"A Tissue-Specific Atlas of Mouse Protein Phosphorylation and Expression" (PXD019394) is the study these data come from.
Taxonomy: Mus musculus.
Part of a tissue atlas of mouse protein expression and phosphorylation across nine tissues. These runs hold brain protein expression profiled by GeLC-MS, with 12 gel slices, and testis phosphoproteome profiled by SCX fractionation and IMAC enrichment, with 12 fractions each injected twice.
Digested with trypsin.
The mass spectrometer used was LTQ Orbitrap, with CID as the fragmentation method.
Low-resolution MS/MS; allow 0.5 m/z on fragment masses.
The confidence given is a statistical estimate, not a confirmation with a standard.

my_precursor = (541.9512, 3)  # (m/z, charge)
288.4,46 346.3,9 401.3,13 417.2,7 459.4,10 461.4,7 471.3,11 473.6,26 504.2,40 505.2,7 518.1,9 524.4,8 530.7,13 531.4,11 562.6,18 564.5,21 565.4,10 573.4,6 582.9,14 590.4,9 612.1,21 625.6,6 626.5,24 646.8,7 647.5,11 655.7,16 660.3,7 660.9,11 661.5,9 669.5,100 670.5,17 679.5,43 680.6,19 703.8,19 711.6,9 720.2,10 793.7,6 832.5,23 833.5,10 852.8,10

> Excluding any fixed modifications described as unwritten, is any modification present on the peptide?
Nope.

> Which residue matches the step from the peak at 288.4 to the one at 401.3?
The gap comes to 112.9. The residue that fits is leucine or isoleucine (L/I), residue mass 113.1.

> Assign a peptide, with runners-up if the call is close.
AFLEENQLDYIIR [99%]

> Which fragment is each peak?
288.4 -> y2, 679.5 -> y5, 473.6 -> b8²⁺, 832.5 -> b7, 564.5 -> y4, 680.6 -> y5 iso1, 703.8 -> y11²⁺, 401.3 -> y3, 530.7 -> b9²⁺, 565.4 -> y4 iso1, 833.5 -> b7 iso1, 590.4 -> b5, 661.5 -> y5-H2O, 518.1 -> y8²⁺, 461.4 -> b4, 417.2 -> b7²⁺, 646.8 -> y10²⁺